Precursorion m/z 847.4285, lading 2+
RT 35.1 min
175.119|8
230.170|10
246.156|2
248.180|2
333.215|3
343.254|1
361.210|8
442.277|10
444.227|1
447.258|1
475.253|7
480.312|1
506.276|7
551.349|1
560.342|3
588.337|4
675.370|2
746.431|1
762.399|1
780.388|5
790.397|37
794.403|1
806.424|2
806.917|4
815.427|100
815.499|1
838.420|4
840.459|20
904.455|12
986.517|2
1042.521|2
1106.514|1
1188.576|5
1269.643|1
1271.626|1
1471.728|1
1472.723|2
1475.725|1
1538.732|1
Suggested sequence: (tmt)-MNISDPVSDM(ox)LAR
How sure: 0.99
Calculated mass: 1692.8378 Da
Precursor mass error: +2.8 ppm
Matched intensity: 90%
Cleavages seen: 9 of 12
Species: Oceanidesulfovibrio marinus
Peak labels:
y1 175.119
intact tag 230.170
y2 246.156
a1 333.215
b1 361.210
y4-CH4SO 442.277
a2 447.258
b2 475.253
y4 506.276
a3 560.342
b3 588.337
b4 675.370
a5 762.399
b5 790.397
prec-CH4SO++ 815.427
prec-H2O++ 838.420
y8-CH4SO 840.459
y8 904.455
b7 986.517
y10-CH4SO 1042.521
y10 1106.514
b9 1188.576
y12-CH4SO 1269.643

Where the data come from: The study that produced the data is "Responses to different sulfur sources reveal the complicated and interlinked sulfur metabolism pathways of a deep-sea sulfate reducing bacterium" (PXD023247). The sample was prepared from Oceanidesulfovibrio marinus. The sample: run type: fraction series; strain: CS1; material: cells. enzyme=trypsin. Spectra from Q Exactive Plus, fragmentation method HCD.